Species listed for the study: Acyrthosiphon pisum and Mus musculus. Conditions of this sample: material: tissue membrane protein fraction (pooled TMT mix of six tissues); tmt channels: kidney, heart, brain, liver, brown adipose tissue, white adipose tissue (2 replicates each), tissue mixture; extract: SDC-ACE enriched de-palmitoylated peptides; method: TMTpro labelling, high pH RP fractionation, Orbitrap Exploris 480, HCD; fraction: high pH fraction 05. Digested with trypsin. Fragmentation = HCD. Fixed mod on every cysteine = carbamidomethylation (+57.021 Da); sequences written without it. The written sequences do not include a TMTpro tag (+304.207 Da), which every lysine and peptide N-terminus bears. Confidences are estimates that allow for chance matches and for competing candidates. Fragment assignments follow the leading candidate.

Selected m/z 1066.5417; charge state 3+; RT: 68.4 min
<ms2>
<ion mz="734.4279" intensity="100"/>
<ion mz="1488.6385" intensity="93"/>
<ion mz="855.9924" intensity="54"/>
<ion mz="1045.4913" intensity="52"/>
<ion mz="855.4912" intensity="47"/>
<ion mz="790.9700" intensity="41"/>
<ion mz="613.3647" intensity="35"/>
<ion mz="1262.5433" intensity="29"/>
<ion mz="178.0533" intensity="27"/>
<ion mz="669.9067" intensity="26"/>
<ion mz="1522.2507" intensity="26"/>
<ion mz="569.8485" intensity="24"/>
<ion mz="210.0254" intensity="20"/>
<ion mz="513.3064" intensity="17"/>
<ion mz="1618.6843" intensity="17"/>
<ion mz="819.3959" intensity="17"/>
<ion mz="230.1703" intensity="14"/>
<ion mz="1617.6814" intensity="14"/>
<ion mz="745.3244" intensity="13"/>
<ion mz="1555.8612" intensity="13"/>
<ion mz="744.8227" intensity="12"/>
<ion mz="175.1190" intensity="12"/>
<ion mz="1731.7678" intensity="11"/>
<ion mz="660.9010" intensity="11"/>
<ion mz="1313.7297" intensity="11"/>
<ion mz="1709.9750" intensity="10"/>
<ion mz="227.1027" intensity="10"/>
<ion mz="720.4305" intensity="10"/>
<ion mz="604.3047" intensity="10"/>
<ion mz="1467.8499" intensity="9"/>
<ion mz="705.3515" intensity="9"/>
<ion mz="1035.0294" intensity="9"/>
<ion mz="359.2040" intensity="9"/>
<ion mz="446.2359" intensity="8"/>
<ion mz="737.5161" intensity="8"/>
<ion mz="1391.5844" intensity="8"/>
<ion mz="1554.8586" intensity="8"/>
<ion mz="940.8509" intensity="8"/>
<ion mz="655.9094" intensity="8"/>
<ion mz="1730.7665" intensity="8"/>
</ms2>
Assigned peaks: 175.1190: y1+, 227.1027: int(EP), 359.2040: y3+, 446.2359: y4+, 513.3064: b4++, 569.8485: b5++, 604.3047: y6+, 613.3647: b6++, 660.9010: b7-H2O++, 669.9067: b7++, 705.3515: y7+, 734.4279: b8++, 737.5161: b1+, 744.8227: y14++, 745.3244: y14++ isotope, 790.9700: b9++, 819.3959: y8+, 855.4912: b10++, 855.9924: b10++ isotope, 1045.4913: y10+, 1262.5433: y12+, 1391.5844: y13+, 1467.8499: b8+, 1488.6385: y14+, 1617.6814: y15+, 1618.6843: y15+ isotope, 1709.9750: b10+, 1730.7665: y16+, 1731.7678: y16+ isotope
Proposed peptide: KCGALSLELEPEGCPENTGTSPSR, 99%
PTMs: only the fixed ones; Elemental formula: C121[13C]14H223N33[15N]4O47S2; Theoretical neutral mass: 3196.5990 Da; Precursor error: +1.3 ppm; Bonds covered: 17 of 23; Neutral mass: 3196.603 Da